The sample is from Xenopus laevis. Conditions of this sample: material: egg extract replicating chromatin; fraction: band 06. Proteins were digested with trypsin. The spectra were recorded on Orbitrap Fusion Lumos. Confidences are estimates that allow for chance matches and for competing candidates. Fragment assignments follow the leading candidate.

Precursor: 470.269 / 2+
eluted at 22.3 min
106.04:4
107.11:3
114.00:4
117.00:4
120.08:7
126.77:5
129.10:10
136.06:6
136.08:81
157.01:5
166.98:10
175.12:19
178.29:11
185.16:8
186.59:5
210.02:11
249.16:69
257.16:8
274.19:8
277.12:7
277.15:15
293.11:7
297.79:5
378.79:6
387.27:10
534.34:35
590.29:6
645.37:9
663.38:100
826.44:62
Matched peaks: 175.12 (y1 +R) | 274.19 (y2 +V) | 387.27 (y3 +I) | 534.34 (y4 +F) | 663.38 (y5 +E) | 826.44 (y6 +Y) | 277.15 (b2 +IY) | 257.16 (y2-17) | 645.37 (y5-18) | 249.16 (a2) | 120.08 (imm. F) | 136.08 (imm. Y)
Proposed peptide: IYEFIVR
Confidence: almost certain, 99%
Runners-up: n/a
Formula: C46H70N10O11
Monoisotopic mass: 938.5226 Da
Matched intensity: 78%
Bonds covered: 6 of 6
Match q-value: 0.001